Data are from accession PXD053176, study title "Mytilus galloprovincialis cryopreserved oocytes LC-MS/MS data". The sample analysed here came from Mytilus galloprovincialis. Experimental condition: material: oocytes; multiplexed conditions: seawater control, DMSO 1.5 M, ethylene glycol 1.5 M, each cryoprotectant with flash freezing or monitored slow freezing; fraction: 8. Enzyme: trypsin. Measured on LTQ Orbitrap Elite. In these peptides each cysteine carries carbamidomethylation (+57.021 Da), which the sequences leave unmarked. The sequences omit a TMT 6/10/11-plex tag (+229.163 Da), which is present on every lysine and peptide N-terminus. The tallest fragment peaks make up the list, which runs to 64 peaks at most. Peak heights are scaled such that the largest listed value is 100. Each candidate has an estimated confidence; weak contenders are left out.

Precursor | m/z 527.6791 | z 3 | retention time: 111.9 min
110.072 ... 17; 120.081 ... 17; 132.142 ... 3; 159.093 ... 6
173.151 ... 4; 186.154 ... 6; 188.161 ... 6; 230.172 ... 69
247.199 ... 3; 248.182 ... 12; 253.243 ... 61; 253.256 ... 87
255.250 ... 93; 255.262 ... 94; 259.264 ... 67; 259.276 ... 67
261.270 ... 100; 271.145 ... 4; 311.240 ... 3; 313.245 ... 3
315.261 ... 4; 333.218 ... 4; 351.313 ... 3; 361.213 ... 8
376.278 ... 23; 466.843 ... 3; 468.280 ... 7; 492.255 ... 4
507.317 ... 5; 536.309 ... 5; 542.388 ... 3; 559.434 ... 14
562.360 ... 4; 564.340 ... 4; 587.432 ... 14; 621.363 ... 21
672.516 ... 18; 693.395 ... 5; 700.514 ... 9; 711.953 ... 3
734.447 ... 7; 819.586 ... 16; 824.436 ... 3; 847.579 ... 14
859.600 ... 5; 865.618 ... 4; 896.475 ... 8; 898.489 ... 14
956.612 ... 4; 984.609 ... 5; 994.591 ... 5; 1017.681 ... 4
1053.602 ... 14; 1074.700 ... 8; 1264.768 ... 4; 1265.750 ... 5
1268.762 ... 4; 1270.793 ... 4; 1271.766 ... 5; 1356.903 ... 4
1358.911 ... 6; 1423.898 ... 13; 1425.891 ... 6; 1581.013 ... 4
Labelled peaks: 376.278 [y1], 507.317 [y2], 564.340 [y3], 621.363 [y4], 734.447 [y5], 994.591 [y7], 587.432 [b1], 700.514 [b2], 847.579 [b3], 1017.681 [b5], 1074.700 [b6], 559.434 [a1], 672.516 [a2], 819.586 [a3], 1581.013 [prec], 120.081 [imm. F], 230.172 [whole tag]
Assignment: KLFIGGMK, probability 99%
Mods: only the fixed ones | Elemental formula: C66[13C]12H132N13[15N]3O15S | Calculated monoisotopic mass: 1580.0092 Da | Error: +3.9 ppm | Explained intensity: 24% | Backbone bonds with an ion: 7 of 7 | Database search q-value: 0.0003 | Protein match: Heterogeneous nuclear ribonucleoprotein A1/A3 (MGAL_10B024018, A0A8B6D100) | Residues: 136-143 | Species: Mytilus galloprovincialis